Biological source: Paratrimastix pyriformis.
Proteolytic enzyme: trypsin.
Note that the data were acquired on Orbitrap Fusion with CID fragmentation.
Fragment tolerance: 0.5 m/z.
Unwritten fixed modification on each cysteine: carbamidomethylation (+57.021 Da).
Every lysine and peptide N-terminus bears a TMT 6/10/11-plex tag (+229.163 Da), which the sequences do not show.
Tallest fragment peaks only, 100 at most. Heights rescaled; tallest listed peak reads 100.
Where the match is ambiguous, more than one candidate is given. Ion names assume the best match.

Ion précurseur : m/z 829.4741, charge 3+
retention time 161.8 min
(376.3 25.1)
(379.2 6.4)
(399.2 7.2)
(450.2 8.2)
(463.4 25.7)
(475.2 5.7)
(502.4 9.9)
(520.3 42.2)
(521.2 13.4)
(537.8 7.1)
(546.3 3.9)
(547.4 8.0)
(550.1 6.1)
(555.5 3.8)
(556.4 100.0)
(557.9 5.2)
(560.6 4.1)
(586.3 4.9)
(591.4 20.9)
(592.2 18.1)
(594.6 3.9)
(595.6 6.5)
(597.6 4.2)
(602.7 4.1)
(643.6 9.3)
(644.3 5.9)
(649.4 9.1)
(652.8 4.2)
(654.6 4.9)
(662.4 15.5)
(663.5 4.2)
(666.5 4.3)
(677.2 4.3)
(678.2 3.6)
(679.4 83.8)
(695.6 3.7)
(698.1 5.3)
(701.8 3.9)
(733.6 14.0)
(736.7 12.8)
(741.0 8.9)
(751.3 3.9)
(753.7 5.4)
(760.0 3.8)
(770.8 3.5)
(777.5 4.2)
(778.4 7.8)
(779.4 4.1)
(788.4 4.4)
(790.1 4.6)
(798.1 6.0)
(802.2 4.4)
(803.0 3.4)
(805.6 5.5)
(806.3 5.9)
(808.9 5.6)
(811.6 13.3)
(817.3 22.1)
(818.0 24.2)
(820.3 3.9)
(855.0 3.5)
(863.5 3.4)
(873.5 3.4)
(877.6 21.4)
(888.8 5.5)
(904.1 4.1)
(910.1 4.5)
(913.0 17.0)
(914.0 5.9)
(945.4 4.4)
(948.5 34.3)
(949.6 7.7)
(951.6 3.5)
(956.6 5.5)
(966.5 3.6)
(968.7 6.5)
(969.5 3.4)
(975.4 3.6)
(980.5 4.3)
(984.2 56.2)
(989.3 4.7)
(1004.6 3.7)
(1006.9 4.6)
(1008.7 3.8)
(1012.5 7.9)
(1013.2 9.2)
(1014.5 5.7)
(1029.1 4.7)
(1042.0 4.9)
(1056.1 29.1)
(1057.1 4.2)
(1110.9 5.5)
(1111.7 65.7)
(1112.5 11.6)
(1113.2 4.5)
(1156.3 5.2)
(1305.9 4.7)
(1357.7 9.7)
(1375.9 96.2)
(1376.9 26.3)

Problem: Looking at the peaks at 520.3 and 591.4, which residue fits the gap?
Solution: They sit 71.1 apart, and that matches alanine (A) (residue mass 71.0).

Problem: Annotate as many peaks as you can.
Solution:
376.3 → y1
463.4 → y2
502.4 → y3-H2O
520.3 → y3
521.2 → y3 iso1
547.4 → y10-H2O^2
556.4 → y10^2
591.4 → y4
662.4 → y5
663.5 → y5 iso1
679.4 → b10-H2O^2
733.6 → y6
873.5 → y16^2
877.6 → b14^2
913.0 → b15^2
948.5 → b16^2
984.2 → b17^2
1056.1 → b19^2
1111.7 → y10
1112.5 → y10 iso1
1357.7 → b10-H2O
1375.9 → b10
1376.9 → b10 iso1

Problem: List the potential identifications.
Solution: VLWLFGEETAPPALAAAGSK
Chance of being right: 99%

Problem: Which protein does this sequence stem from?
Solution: Calpain-type cysteine protease (PAPYR_4919, A0ABQ8UMA2), residues 487 to 506.

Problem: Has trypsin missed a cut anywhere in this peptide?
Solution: No.